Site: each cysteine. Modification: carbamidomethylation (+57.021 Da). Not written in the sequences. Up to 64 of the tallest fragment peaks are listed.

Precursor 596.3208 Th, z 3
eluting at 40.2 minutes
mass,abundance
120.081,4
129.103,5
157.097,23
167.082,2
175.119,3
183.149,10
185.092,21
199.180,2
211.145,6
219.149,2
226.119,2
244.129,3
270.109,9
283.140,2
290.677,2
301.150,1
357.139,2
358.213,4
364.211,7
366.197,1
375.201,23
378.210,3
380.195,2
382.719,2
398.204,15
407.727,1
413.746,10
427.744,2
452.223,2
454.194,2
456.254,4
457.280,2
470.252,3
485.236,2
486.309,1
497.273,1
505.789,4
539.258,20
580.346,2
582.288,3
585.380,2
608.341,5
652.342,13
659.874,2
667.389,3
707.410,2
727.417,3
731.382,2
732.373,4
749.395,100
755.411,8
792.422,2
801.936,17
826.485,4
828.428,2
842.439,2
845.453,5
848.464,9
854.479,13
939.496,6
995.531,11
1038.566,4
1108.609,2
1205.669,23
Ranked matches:
#1 PSPGDKPIFVPLSNYR (confidence 0.99)
Calculated mass: 1785.9414 Da; Error: -0.4 ppm; From protein: Napsin-A (NAPSA, O96009)
Interpreted peaks: imm F = 120.081 | a2 = 157.097 | b2-18 = 167.082 | y1 = 175.119 | internal PI-28 = 183.149 | b2 = 185.092 | internal PI = 211.145 | internal DK = 244.129 | internal PGD = 270.109 | internal GDK = 301.150 | internal SPGD = 357.139 | internal PIF = 358.213 | y6-18^2 = 366.197 | y6^2 = 375.201 | internal PGDK = 398.204 | y3 = 452.223 | b5 = 454.194 | internal PIFV = 457.280 | b9^2 = 470.252 | internal KPIF = 486.309 | y4 = 539.258 | b6 = 582.288 | internal PGDKPI = 608.341 | y5 = 652.342 | y11^2 = 667.389 | y6-18 = 731.382 | y6-17 = 732.373 | y6 = 749.395 | b8 = 792.422 | y14^2 = 801.936 | y15^2 = 845.453 | y7 = 848.464 | b9 = 939.496 | y8 = 995.531 | b10 = 1038.566 | y9 = 1108.609 | y10 = 1205.669

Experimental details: The biological material was derived from Homo sapiens. How were the ions fragmented? By HCD.